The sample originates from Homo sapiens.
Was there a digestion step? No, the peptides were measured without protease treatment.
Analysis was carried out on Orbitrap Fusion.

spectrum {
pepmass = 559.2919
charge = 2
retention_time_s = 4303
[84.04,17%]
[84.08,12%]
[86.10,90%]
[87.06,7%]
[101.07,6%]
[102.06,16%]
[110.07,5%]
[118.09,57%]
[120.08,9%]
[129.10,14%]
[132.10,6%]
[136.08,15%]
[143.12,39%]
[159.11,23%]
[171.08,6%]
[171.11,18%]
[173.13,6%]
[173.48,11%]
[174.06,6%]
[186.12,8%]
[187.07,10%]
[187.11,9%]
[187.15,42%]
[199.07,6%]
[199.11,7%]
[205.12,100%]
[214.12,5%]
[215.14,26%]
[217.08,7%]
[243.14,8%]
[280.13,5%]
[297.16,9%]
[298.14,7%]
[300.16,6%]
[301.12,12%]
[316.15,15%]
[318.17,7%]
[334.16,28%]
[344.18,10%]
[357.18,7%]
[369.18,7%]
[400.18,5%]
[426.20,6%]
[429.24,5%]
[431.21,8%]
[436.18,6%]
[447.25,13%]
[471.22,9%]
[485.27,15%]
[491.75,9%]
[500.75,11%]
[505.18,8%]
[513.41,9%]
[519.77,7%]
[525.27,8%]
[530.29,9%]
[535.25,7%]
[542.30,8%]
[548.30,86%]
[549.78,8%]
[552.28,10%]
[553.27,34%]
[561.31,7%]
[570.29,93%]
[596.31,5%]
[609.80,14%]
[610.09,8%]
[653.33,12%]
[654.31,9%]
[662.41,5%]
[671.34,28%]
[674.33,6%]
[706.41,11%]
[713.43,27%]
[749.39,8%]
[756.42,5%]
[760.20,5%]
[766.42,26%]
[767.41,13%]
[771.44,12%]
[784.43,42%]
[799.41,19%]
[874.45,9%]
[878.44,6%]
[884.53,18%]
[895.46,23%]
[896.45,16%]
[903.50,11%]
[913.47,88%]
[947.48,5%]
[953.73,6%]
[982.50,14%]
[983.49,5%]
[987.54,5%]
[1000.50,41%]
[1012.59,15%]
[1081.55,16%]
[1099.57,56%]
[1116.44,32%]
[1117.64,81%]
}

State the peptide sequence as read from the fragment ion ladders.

Charge 2+ and m/z 559.2919 put the neutral mass of the precursor at 1116.569 Da.

y series, C-terminal residue first, counted from water plus a proton (19.018):
y1 118.09: +99.07 = V
y2 205.12: +87.03 = S
y3 334.16: +129.04 = E
y4 447.25: +113.09 = L/I
y5 548.30: +101.05 = T
y 947.48: +399.18 = an unread stretch
The last y ion falls 170.10 short of MH+, which corresponds to maybe A + V, or G + L/I; order not shown

b series (read from the N-terminus; start 1.007, a proton):
b2 171.11: +170.10 = maybe A + V, or G + L/I; order not shown
b 357.18: +186.07 = maybe W, or A + D, or E + G; order not shown
b 471.22: +114.04 = N
b 570.29: +99.07 = V
b 671.34: +101.05 = T
b 784.43: +113.09 = L/I
b 913.47: +129.04 = E
b 1000.50: +87.03 = S
What remains between the final b ion and the whole peptide (MH+, less water)? 99.07 = V

So far the sequence reads [gap 170.10][gap 186.07]NVTLESV, with masses in place of the unread parts. Read L as L or I.

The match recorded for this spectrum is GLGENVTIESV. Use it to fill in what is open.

170.10: GL, 170.106 by calculation
186.07: GE, 186.064 by calculation
Whole peptide: calculated 1116.566 Da, measured 1116.569.

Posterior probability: 99%
Assigned peaks: 205.12 is y2; 570.29 is b6; 86.10 is Imm-L/I; 913.47 is b9; 548.30 is y5; 118.09 is y1; 784.43 is b8; 187.15 is internal TI-CO; 1000.50 is b10; 143.12 is a2; 553.27 is b6-NH3; 334.16 is y3; 671.34 is b7; 766.42 is b8-H2O; 215.14 is internal TI; 895.46 is b9-H2O; 171.11 is b2; 84.04 is Imm-E-H2O; 102.06 is Imm-E; 896.45 is b9-NH3; 316.15 is y3-H2O; 982.50 is b10-H2O; 447.25 is y4; 653.33 is b7-H2O; 301.12 is internal GEN; 187.07 is internal GE; 344.18 is internal TIE; 552.28 is b6-H2O; 654.31 is b7-NH3; 530.29 is y5-H2O; 187.11 is y2-H2O; 471.22 is b5; 243.14 is internal IE; 542.30 is a6; 431.21 is internal TIES; 186.12 is internal NV-CO; 357.18 is b4; 87.06 is Imm-N; 217.08 is internal ES; 300.16 is internal LGE; 199.07 is internal ES-H2O; 214.12 is internal NV; 947.48 is y9; 429.24 is y4-H2O; 400.18 is internal GENV